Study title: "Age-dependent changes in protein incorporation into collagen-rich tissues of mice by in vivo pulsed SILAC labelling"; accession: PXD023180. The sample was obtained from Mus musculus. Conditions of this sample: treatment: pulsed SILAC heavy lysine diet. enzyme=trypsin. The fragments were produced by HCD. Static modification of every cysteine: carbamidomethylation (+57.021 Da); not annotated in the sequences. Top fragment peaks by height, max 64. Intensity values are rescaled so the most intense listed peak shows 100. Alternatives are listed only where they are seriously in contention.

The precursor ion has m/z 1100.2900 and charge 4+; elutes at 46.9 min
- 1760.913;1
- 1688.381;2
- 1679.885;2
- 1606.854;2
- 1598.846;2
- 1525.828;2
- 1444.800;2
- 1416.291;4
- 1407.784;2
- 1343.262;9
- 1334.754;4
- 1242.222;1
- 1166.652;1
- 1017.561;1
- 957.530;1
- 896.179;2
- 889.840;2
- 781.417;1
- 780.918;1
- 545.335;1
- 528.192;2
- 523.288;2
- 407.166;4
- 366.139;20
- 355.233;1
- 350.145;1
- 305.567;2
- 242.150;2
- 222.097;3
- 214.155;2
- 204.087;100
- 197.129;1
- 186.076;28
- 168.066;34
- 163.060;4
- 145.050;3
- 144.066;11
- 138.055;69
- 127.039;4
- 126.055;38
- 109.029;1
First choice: no confident match
Neutral mass: 4397.131 Da